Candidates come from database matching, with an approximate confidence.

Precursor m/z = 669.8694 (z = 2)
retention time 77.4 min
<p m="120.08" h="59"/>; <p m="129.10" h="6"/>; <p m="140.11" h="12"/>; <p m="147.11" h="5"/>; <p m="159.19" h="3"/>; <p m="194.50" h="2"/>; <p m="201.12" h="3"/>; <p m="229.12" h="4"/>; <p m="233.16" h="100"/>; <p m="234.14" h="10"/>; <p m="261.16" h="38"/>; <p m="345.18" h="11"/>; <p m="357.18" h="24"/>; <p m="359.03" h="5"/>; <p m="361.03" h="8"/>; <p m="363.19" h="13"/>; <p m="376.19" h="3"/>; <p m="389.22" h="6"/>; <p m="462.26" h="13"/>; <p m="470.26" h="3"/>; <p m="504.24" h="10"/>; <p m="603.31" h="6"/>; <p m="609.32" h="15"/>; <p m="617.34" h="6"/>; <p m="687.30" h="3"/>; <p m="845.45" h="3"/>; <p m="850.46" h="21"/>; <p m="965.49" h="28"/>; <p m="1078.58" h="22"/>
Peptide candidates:
1. LFIDGK[Propionyl]FVESK (90%)
Mods: propionylation on K6
Chemical formula: C64H99N13O18
Monoisotopic mass: 1337.7231 Da
Share of listed intensity explained: 89%
Organism: Mus musculus
Precursor neutral mass: 1337.724 Da
What each peak is:
  147.11 y(1)
  234.14 y(2)
  363.19 y(3)
  462.26 y(4)
  609.32 y(5)
  850.46 y(7)
  965.49 y(8)
  1078.58 y(9)
  261.16 b(2)
  129.10 y(1)-H2O
  345.18 y(3)-H2O
  233.16 a(2)
  201.12 int. ID-CO
  229.12 int. ID
  357.18 int. DGK[Propionyl]
  376.19 int. FID
  389.22 int. GK[Propionyl]F
  470.26 int. IDGK[Propionyl]
  504.24 int. DGK[Propionyl]F
  120.08 immonium F

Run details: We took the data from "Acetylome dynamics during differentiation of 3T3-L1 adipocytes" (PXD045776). Derived from Mus musculus. Urea lysis, reduction, alkylation, trypsin digestion; acetyl-lysine peptide immunoaffinity enrichment (PTMScan kit); label-free nano-LC (C18, 170 min gradient) on Q Exactive HF, positive mode, data-dependent top 10 acquisition. Sample details: strain: 3T3-L1; material: differentiating adipocyte cells; extract: acetyl-lysine peptide immunoaffinity enrichment. Digestion was done with trypsin. Mass spectrometer used: Q Exactive HF.